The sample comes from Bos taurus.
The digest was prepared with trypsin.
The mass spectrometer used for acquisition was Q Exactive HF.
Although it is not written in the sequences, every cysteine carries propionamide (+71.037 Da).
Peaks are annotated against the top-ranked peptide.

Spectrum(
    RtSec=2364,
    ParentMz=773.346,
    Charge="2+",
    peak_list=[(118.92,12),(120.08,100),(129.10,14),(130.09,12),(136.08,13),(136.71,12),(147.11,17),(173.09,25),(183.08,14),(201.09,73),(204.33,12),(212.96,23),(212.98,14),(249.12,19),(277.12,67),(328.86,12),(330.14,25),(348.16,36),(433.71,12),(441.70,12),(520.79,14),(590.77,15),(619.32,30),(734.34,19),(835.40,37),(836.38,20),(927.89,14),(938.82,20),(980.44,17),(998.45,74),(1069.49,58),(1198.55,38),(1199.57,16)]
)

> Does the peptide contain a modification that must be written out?
Modifications to report: none.

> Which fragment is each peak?
  120.08 imm(F)
  998.45 y8+
  201.09 b2+
  277.12 internal-FE
  1069.49 y9+
  1198.55 y10+
  835.40 y7+
  348.16 b3+
  619.32 y5+
  173.09 a2+
  330.14 b3-H2O+
  734.34 y6+
  249.12 internal-FE-CO
  980.44 y8-H2O+
  147.11 y1+
  590.77 y10-H2O++
  129.10 y1-H2O+
  183.08 b2-H2O+
  136.08 imm(Y)
  130.09 y1-NH3+

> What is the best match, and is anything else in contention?
1. EAFEAYTDHATYK - 99%

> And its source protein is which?
Plexin-B2 (PLXNB2, G3X755), residues 290 to 302.

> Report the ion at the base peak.
m/z 120.08 represents imm(F), namely the immonium ion of phenylalanine.

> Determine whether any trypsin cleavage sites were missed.
There are none.